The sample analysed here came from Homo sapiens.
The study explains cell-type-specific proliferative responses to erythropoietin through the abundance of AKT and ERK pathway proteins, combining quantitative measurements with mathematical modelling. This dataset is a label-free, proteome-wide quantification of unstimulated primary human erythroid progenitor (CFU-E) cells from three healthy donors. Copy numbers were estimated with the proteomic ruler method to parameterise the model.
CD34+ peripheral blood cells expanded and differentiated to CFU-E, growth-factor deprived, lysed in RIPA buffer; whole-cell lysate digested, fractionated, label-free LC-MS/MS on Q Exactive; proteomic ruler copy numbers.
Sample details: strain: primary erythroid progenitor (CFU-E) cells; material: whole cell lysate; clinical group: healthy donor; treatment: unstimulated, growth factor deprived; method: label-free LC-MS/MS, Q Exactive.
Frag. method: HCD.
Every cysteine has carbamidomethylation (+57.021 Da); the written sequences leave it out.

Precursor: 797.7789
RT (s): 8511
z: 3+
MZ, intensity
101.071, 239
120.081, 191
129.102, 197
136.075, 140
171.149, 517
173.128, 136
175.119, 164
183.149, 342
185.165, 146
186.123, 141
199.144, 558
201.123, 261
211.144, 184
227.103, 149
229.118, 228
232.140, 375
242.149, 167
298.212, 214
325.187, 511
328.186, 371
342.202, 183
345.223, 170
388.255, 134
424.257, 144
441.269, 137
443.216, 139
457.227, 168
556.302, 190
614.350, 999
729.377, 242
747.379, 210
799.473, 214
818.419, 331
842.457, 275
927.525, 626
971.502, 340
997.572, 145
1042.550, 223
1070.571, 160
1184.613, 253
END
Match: VTINQSLLQPLNVEIDPEIQK
Estimated probability: 99%
Monoisotopic mass: 2390.3057 Da; Error: +3.8 ppm; Intensity explained: 44%; Bond coverage: 10 of 20; From protein: Keratin, type II cytoskeletal 1 (KRT1, P04264); Residues: 155-175; Protein's organism: Homo sapiens; Order taken from the database: V1-T2, I3-Q5, S6-Q9, P10-L11, P17-E18, I19-K21
Assigned peaks:
y5	614.350
internal PLN	325.187
y8	971.502
y7	842.457
b2	201.123
y10	1184.613
y6	729.377
Q immonium	101.071
y1-H2O	129.102
b5	556.302
internal VEI	342.202
internal VEID	457.227
y9	1070.571
b9	997.572
internal PLNV	424.257
a2	173.128
y3	388.255